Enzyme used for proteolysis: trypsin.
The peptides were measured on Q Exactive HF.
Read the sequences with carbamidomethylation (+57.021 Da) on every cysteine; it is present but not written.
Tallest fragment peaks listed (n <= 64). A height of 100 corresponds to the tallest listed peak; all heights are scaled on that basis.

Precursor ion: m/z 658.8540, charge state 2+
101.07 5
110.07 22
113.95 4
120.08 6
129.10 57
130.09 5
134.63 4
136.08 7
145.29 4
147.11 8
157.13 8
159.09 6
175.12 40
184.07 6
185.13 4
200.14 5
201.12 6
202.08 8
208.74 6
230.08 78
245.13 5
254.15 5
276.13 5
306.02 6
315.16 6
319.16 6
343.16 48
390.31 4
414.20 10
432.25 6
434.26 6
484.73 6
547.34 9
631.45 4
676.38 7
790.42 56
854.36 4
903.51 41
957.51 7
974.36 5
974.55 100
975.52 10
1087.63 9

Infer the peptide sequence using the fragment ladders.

The uncharged mass of the precursor at m/z 658.8540 (2+) is 1315.693 Da.

Beginning at water plus a proton (19.018), read the y ions from the C-terminus:
y1 175.12: +156.10 = R
y3 434.26: +259.14 = a gap (could be K + M, in either order)
y4 547.34: +113.08 = L/I
y5 676.38: +129.04 = E
y6 790.42: +114.04 = N
y7 903.51: +113.09 = L/I
y8 974.55: +71.04 = A
y9 1087.63: +113.08 = L/I
From the final y ion to the full peptide (MH+): 229.07 = a gap (could be D + N, in either order)

b ladder as read from the N-terminus, with a proton (1.007) as the base:
b2 230.08: +229.07 = a gap (could be D + N, in either order)
b3 343.16: +113.08 = L/I
b4 414.20: +71.04 = A

Sequence with mass gaps: <229.07>LALNEL<259.14>R. Each L may be isoleucine.

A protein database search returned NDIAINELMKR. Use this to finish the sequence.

The gap of 229.07 is ND, calculated 229.070.
The gap of 259.14 is MK, calculated 259.135.
The whole peptide comes to 1315.692 Da, against 1315.693 measured.

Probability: 99%
Peak identities:
974.55 y8
230.08 b2
790.42 y6
343.16 b3
903.51 y7
175.12 y1
414.20 b4
1087.63 y9
547.34 y4
157.13 internal IA-CO
202.08 a2
957.51 y8-NH3
676.38 y5
315.16 a3
434.26 y3
185.13 internal IA